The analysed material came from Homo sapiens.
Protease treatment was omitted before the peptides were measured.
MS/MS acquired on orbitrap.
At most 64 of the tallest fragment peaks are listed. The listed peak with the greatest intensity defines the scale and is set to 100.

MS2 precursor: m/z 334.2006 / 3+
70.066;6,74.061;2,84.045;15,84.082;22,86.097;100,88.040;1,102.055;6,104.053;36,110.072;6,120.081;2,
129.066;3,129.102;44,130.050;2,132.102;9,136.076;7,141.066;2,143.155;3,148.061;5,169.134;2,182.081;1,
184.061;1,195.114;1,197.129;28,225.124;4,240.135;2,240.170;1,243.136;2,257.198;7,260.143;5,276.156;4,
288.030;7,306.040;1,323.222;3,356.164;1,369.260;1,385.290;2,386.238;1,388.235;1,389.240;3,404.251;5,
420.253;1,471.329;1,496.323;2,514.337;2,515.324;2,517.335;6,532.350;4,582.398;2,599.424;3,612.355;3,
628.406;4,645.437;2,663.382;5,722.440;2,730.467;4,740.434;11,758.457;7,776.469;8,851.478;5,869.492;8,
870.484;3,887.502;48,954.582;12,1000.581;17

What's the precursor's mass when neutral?
999.580 Da, found by subtracting 1.00728 from the m/z and multiplying the difference by 3.

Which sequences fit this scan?
(pyro)-QLMKKKEL
Confidence in the match: high, 99%

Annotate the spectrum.
y1 (132.10), y3 (389.24), y4 (517.34), y5^2 (323.22), y6 (776.47), b2 (225.12), b3 (356.16), b5 (612.36), b7 (869.49), y2-H2O (243.14), y5-NH3 (628.41), y6-H2O (758.46), b6-H2O (722.44), b7-H2O (851.48), a1 (84.05), a2 (197.13), p (1000.58), int KK (257.20), int MK (260.14), int KKK (385.29), int KKE (386.24), int MKK (388.24), int KKKE (514.34), immonium K-NH3 (84.08), immonium L/I (86.10), immonium E (102.06), immonium M (104.05)

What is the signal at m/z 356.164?
For m/z 356.164, the assignment is b3: the first 3 residues (QLM), charge 1+.

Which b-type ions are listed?
b2, b3, b5 and b7.

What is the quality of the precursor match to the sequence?
The expected m/z is 334.2002, making the error +1.3 ppm.